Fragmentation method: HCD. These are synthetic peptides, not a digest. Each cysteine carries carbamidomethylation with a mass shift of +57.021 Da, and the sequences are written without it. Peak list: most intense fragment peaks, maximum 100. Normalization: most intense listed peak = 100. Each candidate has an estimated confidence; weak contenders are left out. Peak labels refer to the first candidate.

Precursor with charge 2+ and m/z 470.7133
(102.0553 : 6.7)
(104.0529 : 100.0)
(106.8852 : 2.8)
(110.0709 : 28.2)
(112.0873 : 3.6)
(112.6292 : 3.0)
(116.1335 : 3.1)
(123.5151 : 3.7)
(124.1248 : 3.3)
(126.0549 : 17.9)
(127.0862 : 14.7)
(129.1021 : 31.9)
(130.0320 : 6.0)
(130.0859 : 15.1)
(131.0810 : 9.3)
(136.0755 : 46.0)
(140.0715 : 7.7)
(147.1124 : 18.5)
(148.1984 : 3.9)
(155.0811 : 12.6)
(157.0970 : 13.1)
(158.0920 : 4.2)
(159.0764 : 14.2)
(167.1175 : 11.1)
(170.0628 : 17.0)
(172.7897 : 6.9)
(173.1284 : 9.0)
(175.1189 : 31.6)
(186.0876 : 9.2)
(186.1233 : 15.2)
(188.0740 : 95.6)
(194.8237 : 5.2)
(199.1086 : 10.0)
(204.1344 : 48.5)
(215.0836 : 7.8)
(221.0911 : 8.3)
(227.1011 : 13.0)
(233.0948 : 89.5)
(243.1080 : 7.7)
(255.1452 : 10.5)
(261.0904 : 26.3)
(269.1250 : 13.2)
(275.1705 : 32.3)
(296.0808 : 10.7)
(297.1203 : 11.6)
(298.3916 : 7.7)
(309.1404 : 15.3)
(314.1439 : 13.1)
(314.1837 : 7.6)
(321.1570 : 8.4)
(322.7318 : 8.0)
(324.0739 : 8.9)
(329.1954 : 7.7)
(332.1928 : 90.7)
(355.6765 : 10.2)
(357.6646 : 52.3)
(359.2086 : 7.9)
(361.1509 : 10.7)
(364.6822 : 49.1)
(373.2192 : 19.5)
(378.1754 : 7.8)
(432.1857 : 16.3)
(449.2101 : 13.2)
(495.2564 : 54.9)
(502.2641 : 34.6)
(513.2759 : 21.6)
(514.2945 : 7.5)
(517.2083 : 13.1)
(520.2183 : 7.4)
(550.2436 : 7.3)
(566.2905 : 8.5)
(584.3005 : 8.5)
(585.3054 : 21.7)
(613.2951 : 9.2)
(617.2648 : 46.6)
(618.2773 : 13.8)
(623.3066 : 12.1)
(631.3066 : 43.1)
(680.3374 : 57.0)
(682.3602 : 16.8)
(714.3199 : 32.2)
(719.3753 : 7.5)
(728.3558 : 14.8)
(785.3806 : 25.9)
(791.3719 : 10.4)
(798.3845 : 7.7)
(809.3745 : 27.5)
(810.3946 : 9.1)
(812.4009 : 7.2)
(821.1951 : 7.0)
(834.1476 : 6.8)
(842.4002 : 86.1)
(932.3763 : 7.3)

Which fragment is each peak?
y1 +K (147.1124), y2 +G (204.1344), y3 +A (275.1705), y4 +G (332.1928), y5 +Y (495.2564), y6 +A (566.2905), y7 +G (623.3066), y8 +G (680.3374), y9 +E (809.3745), b2 +ME (261.0904), y1-18 (129.1021), y1-17 (130.0859), y2-18 (186.1233), y4-18 (314.1837), y9-18 (791.3719), a2 (233.0948), GGA internal (186.0876), immonium E (102.0553), immonium M (104.0529), immonium Y (136.0755)

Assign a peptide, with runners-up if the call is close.
- MEGGAYGAGK: confident, 99%

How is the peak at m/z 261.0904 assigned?
The signal at m/z 261.0904 corresponds to b2, namely the first 2 residues (ME), charge 1+.

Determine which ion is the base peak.
The peak at m/z 104.0529 is the ion immonium M, which here means the immonium ion of methionine.

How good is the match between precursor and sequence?
Theoretical m/z = 470.7133, thus error = 0.0 ppm.